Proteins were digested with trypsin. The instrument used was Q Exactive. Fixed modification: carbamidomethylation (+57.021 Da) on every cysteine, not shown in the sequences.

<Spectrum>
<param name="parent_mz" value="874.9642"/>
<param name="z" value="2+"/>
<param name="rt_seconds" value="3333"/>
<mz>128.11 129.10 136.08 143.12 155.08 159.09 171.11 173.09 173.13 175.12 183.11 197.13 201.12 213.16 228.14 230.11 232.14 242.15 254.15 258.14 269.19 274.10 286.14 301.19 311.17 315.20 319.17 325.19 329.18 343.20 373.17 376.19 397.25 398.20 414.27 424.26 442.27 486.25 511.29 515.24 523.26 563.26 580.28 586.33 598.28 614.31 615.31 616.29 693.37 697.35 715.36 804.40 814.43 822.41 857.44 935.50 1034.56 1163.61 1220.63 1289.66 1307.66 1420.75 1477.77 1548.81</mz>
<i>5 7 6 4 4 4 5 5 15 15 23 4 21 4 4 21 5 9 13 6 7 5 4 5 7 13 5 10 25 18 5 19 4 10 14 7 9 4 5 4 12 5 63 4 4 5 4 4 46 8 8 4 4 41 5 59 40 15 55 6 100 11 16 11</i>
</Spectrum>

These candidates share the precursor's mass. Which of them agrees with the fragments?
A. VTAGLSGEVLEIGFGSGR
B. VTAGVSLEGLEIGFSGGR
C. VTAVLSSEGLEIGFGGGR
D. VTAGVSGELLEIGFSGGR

The answer is VTAGLSGEVLEIGFGSGR, option A. Matched fragment ions of the b and y series: 22 for A, 14 for B, 5 for C and 14 for D.

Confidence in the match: 99%
Matched peaks: 143.12 int. GL-CO; 155.08 int. TA-H2O; 171.11 int. GL; 173.09 int. TA; 173.13 a2; 175.12 y1; 183.11 b2-H2O; 201.12 b2; 213.16 int. VL; 230.11 int. TAG; 232.14 y2; 242.15 int. AGL; 254.15 b3-H2O; 258.14 int. GLS; 274.10 int. SGE; 286.14 int. GEV; 301.19 a4; 311.17 b4-H2O; 319.17 y3; 329.18 b4; 343.20 int. TAGL; 373.17 int. SGEV; 376.19 y4; 414.27 a5; 424.26 b5-H2O; 442.27 b5; 511.29 b6-H2O; 523.26 y5; 563.26 y6-NH3; 580.28 y6; 586.33 b7; 693.37 y7; 697.35 b8-H2O; 715.36 b8; 804.40 y8-H2O; 814.43 b9; 822.41 y8; 935.50 y9; 1034.56 y10; 1163.61 y11; 1220.63 y12; 1289.66 y13-H2O; 1307.66 y13; 1420.75 y14; 1477.77 y15; 1548.81 y16